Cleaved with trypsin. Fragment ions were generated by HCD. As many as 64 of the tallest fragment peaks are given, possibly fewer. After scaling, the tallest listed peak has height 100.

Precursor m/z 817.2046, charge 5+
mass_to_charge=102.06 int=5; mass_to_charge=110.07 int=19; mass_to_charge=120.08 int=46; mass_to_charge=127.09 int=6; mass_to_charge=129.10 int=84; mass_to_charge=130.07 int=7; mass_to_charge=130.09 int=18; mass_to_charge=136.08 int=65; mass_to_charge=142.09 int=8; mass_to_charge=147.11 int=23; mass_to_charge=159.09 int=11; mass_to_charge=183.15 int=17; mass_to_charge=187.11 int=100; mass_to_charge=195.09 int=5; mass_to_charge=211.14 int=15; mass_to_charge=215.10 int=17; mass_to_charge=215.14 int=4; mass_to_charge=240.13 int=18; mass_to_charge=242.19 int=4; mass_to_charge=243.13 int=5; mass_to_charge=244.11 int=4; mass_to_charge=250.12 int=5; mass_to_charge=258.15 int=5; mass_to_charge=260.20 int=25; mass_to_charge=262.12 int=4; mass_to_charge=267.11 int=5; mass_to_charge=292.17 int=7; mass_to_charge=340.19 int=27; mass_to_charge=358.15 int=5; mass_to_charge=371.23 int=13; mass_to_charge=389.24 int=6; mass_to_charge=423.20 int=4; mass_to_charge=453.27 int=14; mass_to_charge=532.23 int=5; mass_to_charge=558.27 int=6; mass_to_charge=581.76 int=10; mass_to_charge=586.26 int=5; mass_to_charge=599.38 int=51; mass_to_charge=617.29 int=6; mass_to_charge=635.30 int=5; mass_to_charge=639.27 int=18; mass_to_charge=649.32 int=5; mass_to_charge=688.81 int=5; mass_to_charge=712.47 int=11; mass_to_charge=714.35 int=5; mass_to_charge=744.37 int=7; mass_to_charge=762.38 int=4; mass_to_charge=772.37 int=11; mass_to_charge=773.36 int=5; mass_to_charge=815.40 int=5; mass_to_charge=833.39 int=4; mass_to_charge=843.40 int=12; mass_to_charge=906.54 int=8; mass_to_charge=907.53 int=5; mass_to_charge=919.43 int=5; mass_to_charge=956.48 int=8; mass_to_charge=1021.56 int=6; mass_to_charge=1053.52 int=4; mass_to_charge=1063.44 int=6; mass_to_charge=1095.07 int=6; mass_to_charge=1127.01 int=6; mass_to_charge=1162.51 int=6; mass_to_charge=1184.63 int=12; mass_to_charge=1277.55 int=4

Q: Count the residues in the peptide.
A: The peptide has 33 residues.

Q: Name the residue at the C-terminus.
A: The residue is lysine (K).

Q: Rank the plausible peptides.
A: DVYKEHFQDDVFNEKGWNYILEKYDGHLPIEIK
Match probability: 99%

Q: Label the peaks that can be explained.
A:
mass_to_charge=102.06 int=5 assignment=imm. E; mass_to_charge=110.07 int=19 assignment=imm. H; mass_to_charge=120.08 int=46 assignment=imm. F; mass_to_charge=127.09 int=6 assignment=?; mass_to_charge=129.10 int=84 assignment=y1-H2O; mass_to_charge=130.07 int=7 assignment=?; mass_to_charge=130.09 int=18 assignment=y1-NH3; mass_to_charge=136.08 int=65 assignment=imm. Y; mass_to_charge=142.09 int=8 assignment=?; mass_to_charge=147.11 int=23 assignment=y1; mass_to_charge=159.09 int=11 assignment=imm. W; mass_to_charge=183.15 int=17 assignment=int. LP-CO; mass_to_charge=187.11 int=100 assignment=a2; mass_to_charge=195.09 int=5 assignment=int. GH; mass_to_charge=211.14 int=15 assignment=int. LP; mass_to_charge=215.10 int=17 assignment=b2; mass_to_charge=215.14 int=4 assignment=int. LE-CO; mass_to_charge=240.13 int=18 assignment=int. KE-H2O; mass_to_charge=242.19 int=4 assignment=y2-H2O; mass_to_charge=243.13 int=5 assignment=int. LE; mass_to_charge=244.11 int=4 assignment=int. GW; mass_to_charge=250.12 int=5 assignment=?; mass_to_charge=258.15 int=5 assignment=int. KE; mass_to_charge=260.20 int=25 assignment=y2; mass_to_charge=262.12 int=4 assignment=int. FN; mass_to_charge=267.11 int=5 assignment=int. EH; mass_to_charge=292.17 int=7 assignment=int. YK; mass_to_charge=340.19 int=27 assignment=int. PIE; mass_to_charge=358.15 int=5 assignment=int. GWN; mass_to_charge=371.23 int=13 assignment=y3-H2O; mass_to_charge=389.24 int=6 assignment=y3; mass_to_charge=423.20 int=4 assignment=int. DGHL; mass_to_charge=453.27 int=14 assignment=int. LPIE; mass_to_charge=532.23 int=5 assignment=?; mass_to_charge=558.27 int=6 assignment=int. YKEH; mass_to_charge=581.76 int=10 assignment=b9++; mass_to_charge=586.26 int=5 assignment=?; mass_to_charge=599.38 int=51 assignment=y5; mass_to_charge=617.29 int=6 assignment=b5-H2O; mass_to_charge=635.30 int=5 assignment=b5; mass_to_charge=639.27 int=18 assignment=b10++; mass_to_charge=649.32 int=5 assignment=?; mass_to_charge=688.81 int=5 assignment=b11++; mass_to_charge=712.47 int=11 assignment=y6; mass_to_charge=714.35 int=5 assignment=?; mass_to_charge=744.37 int=7 assignment=?; mass_to_charge=762.38 int=4 assignment=?; mass_to_charge=772.37 int=11 assignment=b6; mass_to_charge=773.36 int=5 assignment=?; mass_to_charge=815.40 int=5 assignment=?; mass_to_charge=833.39 int=4 assignment=?; mass_to_charge=843.40 int=12 assignment=b20+++; mass_to_charge=906.54 int=8 assignment=y8; mass_to_charge=907.53 int=5 assignment=?; mass_to_charge=919.43 int=5 assignment=b7; mass_to_charge=956.48 int=8 assignment=?; mass_to_charge=1021.56 int=6 assignment=y9; mass_to_charge=1053.52 int=4 assignment=?; mass_to_charge=1063.44 int=6 assignment=?; mass_to_charge=1095.07 int=6 assignment=?; mass_to_charge=1127.01 int=6 assignment=?; mass_to_charge=1162.51 int=6 assignment=b9; mass_to_charge=1184.63 int=12 assignment=y10; mass_to_charge=1277.55 int=4 assignment=b10

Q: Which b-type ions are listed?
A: b2, b5, b6, b7, b9, b10, b11 and b20.

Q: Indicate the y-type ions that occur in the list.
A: y1, y2, y3, y5, y6, y8, y9 and y10.

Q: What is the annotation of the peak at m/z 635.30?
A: m/z 635.30 = b5; the first 5 residues (DVYKE), charge 1+.

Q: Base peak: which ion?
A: What appears at m/z 187.11 is a2, namely the first 2 residues (DV), charge 1+, minus CO.